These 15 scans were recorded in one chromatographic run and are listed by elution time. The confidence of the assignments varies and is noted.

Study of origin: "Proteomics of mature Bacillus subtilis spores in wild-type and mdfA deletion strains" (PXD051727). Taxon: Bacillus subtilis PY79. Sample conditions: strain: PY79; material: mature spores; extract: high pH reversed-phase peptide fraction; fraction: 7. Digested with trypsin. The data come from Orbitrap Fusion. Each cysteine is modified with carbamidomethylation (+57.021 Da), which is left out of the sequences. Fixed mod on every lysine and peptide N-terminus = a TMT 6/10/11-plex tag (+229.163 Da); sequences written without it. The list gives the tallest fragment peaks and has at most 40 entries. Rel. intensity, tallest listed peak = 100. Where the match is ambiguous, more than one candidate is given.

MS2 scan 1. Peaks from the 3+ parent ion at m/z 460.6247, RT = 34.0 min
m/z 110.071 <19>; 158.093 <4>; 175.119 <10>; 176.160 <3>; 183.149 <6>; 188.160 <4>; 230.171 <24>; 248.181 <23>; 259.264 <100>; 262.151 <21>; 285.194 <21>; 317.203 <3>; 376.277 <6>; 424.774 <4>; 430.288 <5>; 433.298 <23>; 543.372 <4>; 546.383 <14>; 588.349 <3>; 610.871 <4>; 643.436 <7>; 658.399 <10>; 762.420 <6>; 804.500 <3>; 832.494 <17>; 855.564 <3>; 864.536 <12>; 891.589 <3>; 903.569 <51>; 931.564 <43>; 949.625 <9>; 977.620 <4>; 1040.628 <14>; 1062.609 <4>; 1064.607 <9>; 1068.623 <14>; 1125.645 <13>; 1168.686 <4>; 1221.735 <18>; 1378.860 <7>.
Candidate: YKNIVQR picked at isotope +1 50%; or anything else 50%
Labelled peaks: y1-NH3 158.093, y1 175.119, intact tag 230.171, b3 864.536, a4 949.625, b4 977.620, p 1378.860

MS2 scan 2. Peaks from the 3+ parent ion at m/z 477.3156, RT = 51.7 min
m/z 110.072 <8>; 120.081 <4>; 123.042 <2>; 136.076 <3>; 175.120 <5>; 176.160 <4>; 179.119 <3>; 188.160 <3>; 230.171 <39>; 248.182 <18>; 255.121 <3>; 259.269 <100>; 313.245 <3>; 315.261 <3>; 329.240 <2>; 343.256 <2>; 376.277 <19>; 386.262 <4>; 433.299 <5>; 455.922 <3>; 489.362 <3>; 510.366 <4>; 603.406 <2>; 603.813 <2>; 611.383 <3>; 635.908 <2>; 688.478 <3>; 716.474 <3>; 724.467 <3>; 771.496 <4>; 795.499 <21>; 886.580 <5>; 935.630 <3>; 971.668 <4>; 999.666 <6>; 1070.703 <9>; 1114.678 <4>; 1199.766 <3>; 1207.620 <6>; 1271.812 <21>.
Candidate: KELGIALAR picked at isotope +1 80%; or anything else 20%
Labelled peaks: y1 175.120, intact tag 230.171, a2 688.478, b2 716.474, b4 886.580, a5 971.668, b5 999.666, b6 1070.703

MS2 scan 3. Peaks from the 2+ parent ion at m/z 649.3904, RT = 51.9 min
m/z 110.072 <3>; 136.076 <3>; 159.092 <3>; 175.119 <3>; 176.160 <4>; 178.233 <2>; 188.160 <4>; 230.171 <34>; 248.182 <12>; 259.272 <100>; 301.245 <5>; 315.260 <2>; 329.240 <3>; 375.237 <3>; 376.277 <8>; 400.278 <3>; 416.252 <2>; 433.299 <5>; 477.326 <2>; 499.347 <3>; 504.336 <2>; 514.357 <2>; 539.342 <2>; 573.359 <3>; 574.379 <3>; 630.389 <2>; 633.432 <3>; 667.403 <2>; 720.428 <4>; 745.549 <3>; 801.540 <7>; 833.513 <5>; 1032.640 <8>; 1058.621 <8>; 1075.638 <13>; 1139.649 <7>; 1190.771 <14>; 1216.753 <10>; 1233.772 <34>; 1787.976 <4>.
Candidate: VAVMYAGK picked at isotope +1 90%
Labelled peaks: Imm-Y 136.076, intact tag 230.171, a1 301.245, b1 329.240, y1 376.277, b2 400.278, y2 433.299, b3 499.347, y3 504.336, b4 630.389, y4 667.403

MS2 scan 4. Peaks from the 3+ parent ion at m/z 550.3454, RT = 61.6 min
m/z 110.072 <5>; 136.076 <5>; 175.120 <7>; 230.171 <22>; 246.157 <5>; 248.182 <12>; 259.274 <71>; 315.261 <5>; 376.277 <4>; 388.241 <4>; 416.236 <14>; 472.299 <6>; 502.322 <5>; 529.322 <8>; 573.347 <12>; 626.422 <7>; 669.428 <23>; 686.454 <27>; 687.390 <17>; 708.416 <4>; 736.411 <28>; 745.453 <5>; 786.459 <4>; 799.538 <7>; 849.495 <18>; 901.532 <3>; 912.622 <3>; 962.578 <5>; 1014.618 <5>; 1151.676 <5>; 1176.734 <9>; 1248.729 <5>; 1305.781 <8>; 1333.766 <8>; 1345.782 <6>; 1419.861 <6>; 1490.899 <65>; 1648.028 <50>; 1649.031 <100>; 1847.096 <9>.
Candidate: LETYIIPGKR picked at isotope +1 99%
Labelled peaks: Imm-Y 136.076, y1 175.120, intact tag 230.171, a1 315.261, b2 472.299, b3 573.347, y4-NH3 669.428, y4 686.454, a4 708.416, b4 736.411, y5 799.538, b5 849.495, y6 912.622, b6 962.578, y8 1176.734, y9 1305.781, p 1648.028, p 13C 1649.031

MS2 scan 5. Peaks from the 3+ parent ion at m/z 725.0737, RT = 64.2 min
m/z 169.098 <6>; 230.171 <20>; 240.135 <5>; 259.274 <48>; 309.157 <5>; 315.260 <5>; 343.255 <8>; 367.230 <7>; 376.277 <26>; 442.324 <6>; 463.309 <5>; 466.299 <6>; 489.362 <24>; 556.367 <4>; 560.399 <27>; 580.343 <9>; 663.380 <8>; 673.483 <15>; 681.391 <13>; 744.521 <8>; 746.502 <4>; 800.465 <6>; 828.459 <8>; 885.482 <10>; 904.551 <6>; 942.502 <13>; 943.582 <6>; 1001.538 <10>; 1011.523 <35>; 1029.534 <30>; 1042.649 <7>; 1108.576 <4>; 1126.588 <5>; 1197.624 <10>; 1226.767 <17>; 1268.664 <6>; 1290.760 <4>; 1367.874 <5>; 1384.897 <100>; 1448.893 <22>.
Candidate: HVNTFGGSPAACALALK picked at isotope +1 99%
Labelled peaks: int. PA 169.098, intact tag 230.171, int. PAA 240.135, b1 367.230, y1 376.277, b2 466.299, y2 489.362, y3 560.399, b3 580.343, b4-H2O 663.380, y4 673.483, b4 681.391, y5 744.521, a5 800.465, b5 828.459, b6 885.482, y6 904.551, b7 942.502, a8 1001.538, b8-H2O 1011.523, b8 1029.534, b9-H2O 1108.576, b9 1126.588, b10 1197.624, b11 1268.664

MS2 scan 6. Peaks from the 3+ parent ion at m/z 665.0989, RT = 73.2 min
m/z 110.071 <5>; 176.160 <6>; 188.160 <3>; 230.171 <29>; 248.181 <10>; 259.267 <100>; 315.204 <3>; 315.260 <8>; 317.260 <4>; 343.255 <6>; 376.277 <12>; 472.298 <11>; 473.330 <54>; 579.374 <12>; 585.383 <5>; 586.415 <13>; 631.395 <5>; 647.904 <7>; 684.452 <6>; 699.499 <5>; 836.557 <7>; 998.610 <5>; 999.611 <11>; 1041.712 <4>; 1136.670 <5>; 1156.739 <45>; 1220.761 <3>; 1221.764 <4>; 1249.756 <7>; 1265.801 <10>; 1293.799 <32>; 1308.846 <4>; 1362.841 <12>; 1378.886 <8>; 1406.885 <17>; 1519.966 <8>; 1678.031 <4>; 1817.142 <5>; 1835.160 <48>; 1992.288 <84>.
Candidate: LEIVKDHLLPK picked at isotope +1 99%
Labelled peaks: Imm-H 110.071, intact tag 230.171, a1 315.260, b1 343.255, y1 376.277, b2 472.298, y2 473.330, b3 585.383, y3 586.415, b4 684.452, y4 699.499, y5 836.557, b5 1041.712, b6 1156.739, a7 1265.801, b7 1293.799, y7 1308.846, a8 1378.886, b8 1406.885, b9 1519.966, p 1992.288

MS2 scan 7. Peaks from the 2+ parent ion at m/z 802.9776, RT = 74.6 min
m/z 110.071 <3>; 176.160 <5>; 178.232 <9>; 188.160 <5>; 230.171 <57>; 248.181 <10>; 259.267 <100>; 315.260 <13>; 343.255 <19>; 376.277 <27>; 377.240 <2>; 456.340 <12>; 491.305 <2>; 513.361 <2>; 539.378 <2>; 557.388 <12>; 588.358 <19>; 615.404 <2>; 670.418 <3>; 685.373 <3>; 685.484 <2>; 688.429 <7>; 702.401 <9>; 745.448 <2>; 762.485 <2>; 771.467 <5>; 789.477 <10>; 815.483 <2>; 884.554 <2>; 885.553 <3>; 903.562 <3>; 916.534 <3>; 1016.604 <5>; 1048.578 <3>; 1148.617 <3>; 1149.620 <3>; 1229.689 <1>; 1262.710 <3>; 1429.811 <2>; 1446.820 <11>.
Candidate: ILTMTINPDK picked at isotope +1 99%
Labelled peaks: intact tag 230.171, a1 315.260, b1 343.255, y1 376.277, b2 456.340, y2 491.305, b3-H2O 539.378, b3 557.388, y3 588.358, b4-H2O 670.418, y4-NH3 685.373, b4 688.429, y4 702.401, b5-H2O 771.467, b5 789.477, y5 815.483, b6-H2O 884.554, b6-H2O 13C 885.553, y6 916.534, b7 1016.604, y8 1148.617, y8 13C 1149.620

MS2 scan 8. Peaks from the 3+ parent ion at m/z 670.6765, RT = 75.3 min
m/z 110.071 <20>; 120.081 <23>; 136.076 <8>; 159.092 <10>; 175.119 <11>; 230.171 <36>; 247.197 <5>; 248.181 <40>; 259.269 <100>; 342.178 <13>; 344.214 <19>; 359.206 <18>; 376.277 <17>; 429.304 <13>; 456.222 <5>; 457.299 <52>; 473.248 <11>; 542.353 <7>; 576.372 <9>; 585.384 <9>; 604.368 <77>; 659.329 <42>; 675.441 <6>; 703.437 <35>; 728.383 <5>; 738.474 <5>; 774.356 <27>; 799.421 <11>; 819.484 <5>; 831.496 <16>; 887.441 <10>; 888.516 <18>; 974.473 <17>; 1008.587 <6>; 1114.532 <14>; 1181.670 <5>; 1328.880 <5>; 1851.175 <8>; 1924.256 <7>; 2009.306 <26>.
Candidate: NIFVQGM(+15.99)SLDWNPSR picked at isotope +1 99%
Labelled peaks: Imm-F 120.081, Imm-W 159.092, y1 175.119, intact tag 230.171, y3-NH3 342.178, b1 344.214, y3 359.206, a2 429.304, y4-NH3 456.222, b2 457.299, y4 473.248, a3 576.372, b3 604.368, y5 659.329, a4 675.441, b4 703.437, y6 774.356, b5 831.496, y7 887.441, b6 888.516, y8 974.473, y10-CH4SO 1114.532

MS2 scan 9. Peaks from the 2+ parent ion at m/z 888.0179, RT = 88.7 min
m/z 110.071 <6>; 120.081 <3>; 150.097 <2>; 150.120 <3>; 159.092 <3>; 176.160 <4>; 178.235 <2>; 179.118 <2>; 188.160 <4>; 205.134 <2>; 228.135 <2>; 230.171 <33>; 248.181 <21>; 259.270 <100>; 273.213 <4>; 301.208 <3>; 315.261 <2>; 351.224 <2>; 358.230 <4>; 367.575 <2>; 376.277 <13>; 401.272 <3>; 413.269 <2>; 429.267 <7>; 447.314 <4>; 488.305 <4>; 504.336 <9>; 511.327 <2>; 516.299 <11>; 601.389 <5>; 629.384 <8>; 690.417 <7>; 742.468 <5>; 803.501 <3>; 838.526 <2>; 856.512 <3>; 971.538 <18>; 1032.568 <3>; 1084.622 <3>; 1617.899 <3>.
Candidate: AGASIINDIWGAK picked at isotope +1 99%
Labelled peaks: Imm-W 159.092, intact tag 230.171, a1 273.213, b1 301.208, b2 358.230, y1 376.277, a3 401.272, b3 429.267, y2 447.314, a4 488.305, y3 504.336, b4 516.299, a5 601.389, b5 629.384, y4 690.417, b6 742.468, y5 803.501, b7 856.512, b8 971.538, y7 1032.568, b9 1084.622

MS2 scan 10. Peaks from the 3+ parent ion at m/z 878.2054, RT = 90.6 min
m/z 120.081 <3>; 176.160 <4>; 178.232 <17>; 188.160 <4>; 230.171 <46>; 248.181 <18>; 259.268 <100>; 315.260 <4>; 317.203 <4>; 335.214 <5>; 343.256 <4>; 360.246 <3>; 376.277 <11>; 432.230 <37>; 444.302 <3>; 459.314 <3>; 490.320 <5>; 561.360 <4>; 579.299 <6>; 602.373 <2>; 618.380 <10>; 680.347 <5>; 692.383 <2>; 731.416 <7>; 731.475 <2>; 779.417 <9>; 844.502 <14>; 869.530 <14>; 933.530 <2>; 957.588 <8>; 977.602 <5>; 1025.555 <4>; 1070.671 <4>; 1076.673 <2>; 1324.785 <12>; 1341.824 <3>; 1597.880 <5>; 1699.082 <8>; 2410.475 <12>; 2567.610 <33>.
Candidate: LTGTELIITGIKPELAM(+15.99)K picked at isotope +1 98%
Labelled peaks: intact tag 230.171, a1 315.260, b1 343.256, y1 376.277, b2 444.302, y2-CH4SO 459.314, b4 602.373, b5 731.416, b6 844.502, y6-CH4SO 869.530, y6 933.530, b7 957.588, b8 1070.671, b11 1341.824, b12 1699.082

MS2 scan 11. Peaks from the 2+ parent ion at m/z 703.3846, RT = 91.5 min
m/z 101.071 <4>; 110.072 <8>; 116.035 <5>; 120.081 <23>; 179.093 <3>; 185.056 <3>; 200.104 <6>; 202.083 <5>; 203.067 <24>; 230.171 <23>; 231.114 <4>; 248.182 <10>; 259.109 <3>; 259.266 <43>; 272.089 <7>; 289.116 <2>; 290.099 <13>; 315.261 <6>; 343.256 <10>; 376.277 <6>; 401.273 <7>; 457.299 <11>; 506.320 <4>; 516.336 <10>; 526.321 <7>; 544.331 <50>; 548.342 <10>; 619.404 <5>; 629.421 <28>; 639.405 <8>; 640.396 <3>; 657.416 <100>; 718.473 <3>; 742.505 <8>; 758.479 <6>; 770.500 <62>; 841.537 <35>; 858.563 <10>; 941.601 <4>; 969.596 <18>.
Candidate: INSLIAQFSN(-17.03)S 40%; or anything else 60%
Labelled peaks: Imm-Q 101.071, Imm-F 120.081, y2-H2O 185.056, int. AQ 200.104, int. NS 202.083, y2 203.067, intact tag 230.171, y3-H2O 272.089, y3 290.099, a1 315.261, b1 343.256, b2 457.299, a3 516.336, b3-H2O 526.321, b3 544.331, a4 629.421, b4-H2O 639.405, b4 657.416, a5 742.505, b5 770.500, b6 841.537, a7 941.601, b7 969.596

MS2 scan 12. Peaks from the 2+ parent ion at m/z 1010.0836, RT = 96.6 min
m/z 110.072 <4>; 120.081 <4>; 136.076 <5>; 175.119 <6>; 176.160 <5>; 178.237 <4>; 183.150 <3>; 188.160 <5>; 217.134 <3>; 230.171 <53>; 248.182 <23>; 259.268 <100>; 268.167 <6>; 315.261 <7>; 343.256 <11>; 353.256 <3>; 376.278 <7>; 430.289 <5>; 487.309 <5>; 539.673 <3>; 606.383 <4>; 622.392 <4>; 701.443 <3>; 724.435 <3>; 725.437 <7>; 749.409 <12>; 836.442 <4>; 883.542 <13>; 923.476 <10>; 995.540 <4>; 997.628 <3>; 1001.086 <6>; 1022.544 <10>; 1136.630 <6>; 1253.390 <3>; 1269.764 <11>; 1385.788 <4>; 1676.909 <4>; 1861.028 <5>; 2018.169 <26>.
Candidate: LSGFDSSVLPIGIQLSR picked at isotope +1 99%
Labelled peaks: Imm-F 120.081, y1 175.119, intact tag 230.171, int. PIG 268.167, a1 315.261, b1 343.256, b2 430.289, b3 487.309, b5 749.409, b6 836.442, y8 883.542, b7 923.476, b8 1022.544, y12 1269.764, p 2018.169

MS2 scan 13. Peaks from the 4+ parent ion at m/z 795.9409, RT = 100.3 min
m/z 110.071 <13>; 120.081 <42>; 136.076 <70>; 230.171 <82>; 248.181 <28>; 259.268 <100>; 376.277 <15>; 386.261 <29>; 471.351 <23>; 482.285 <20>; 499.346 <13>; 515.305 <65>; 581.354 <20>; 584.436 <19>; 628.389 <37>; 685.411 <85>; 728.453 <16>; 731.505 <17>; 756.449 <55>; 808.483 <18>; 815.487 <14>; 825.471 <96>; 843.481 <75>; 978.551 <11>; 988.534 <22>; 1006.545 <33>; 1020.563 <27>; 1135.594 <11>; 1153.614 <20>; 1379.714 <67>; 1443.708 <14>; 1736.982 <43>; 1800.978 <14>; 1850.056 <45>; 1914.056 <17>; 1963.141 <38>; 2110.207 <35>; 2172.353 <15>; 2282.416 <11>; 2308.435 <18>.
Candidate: AVDLGASYFILKPFDM(+15.99)ENLVGHIR picked at isotope +1 98%
Labelled peaks: Imm-H 110.071, Imm-F 120.081, Imm-Y 136.076, intact tag 230.171, int. LK 471.351, y4 482.285, b3 515.305, y5 581.354, int. ILK 584.436, b4 628.389, b5 685.411, a6 728.453, int. FILK 731.505, b6 756.449, y7 808.483, a7 815.487, b7-H2O 825.471, b7 843.481, a8 978.551, b8-H2O 988.534, b8 1006.545, y9-CH4SO 1020.563, b9-H2O 1135.594, b9 1153.614, y12-CH4SO 1379.714, y12 1443.708, y13-CH4SO 1736.982, y13 1800.978, y14-CH4SO 1850.056, y14 1914.056, b14-H2O 1963.141, y16-CH4SO 2110.207

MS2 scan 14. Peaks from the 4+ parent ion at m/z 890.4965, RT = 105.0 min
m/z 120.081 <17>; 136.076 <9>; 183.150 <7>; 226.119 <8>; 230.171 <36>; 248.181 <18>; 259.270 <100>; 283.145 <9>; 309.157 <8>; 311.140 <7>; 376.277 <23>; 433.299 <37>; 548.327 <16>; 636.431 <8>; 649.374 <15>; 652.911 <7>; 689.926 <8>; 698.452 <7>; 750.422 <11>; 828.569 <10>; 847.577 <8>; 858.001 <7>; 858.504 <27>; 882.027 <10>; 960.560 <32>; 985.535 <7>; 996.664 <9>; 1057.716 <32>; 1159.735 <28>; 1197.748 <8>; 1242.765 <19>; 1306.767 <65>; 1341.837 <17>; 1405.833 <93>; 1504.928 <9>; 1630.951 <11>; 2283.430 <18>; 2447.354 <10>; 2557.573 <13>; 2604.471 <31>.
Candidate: KQLPAYM(+15.99)VPQTFTFLDELPLTTN(+0.98)GK picked at isotope +2 90%
Labelled peaks: Imm-F 120.081, Imm-Y 136.076, int. PQ 226.119, intact tag 230.171, y1 376.277, y2 433.299, y3 548.327, y4 649.374, y5 750.422, b3 828.569, y7 960.560, b5 996.664, b6 1159.735, b7-CH4SO 1242.765, b7 1306.767, b8-CH4SO 1341.837, b8 1405.833, b10 1630.951

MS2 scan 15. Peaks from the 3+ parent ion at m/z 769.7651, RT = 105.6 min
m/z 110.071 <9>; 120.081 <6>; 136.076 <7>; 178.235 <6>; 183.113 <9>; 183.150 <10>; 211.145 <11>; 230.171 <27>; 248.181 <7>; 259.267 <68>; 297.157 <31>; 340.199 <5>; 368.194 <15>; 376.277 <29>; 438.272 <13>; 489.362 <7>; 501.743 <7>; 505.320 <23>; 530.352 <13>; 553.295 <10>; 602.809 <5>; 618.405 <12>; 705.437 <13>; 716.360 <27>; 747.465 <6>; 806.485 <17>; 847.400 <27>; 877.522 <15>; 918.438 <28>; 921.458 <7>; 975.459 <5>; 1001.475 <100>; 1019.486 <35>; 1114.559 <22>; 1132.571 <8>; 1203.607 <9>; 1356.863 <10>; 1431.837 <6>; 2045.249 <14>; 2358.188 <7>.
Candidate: HADYMATLALIATSIEK picked at isotope +1 99%
Labelled peaks: Imm-H 110.071, Imm-Y 136.076, intact tag 230.171, y1 376.277, b2 438.272, y2 505.320, b3 553.295, y3 618.405, y4 705.437, b4 716.360, y5 806.485, b5 847.400, y6 877.522, b6 918.438, b7-H2O 1001.475, b7 1019.486, b8-H2O 1114.559, b8 1132.571, b9 1203.607